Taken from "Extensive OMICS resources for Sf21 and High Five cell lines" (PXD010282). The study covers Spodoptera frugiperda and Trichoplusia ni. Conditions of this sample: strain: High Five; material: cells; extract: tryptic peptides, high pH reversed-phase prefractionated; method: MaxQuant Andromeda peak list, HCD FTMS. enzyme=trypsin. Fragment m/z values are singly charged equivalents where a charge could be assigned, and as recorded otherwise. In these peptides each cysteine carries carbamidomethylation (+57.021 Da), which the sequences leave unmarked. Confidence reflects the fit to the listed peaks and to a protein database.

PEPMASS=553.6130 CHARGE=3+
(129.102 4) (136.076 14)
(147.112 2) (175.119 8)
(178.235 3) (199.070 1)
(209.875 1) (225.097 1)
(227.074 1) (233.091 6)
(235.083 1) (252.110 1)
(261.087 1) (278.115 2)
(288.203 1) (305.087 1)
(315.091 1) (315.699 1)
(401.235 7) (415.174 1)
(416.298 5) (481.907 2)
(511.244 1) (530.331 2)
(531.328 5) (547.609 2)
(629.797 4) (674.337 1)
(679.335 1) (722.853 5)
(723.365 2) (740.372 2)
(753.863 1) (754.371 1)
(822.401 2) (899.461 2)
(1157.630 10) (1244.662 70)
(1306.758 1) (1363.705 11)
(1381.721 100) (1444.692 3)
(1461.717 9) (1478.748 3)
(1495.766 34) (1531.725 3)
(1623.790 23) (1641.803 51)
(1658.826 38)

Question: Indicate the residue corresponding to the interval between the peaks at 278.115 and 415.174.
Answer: They sit 137.059 apart, and that matches histidine (H) (residue mass 137.059).

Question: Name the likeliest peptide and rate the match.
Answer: YNHSQIDRDEIIR 99%

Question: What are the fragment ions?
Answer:
y11: 1381.72
y10: 1244.66
precursor: 1658.83
y12: 1495.77
imm(Y): 136.08
y11-H2O: 1363.71
y9: 1157.63
y1: 175.12
y6^2: 401.24
y12-NH3: 1478.75
y7-NH3: 899.46
precursor-H2O^3: 547.61
b2: 278.12
y4: 530.33
internal NH: 252.11
internal HS: 225.10
b3: 415.17
y2: 288.20
b2-NH3: 261.09

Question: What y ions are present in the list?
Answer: y1, y2, y4, y6, y9, y10, y11 and y12.

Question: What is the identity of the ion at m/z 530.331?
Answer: Identity of m/z 530.331: y4 - the last 4 residues (EIIR), charge 1+.

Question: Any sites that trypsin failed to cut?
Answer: No cut occurred after R8, so the count is 1.

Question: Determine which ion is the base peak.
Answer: The peak at m/z 1381.721 is the ion y11, which here means the last 11 residues (HSQIDRDEIIR), charge 1+.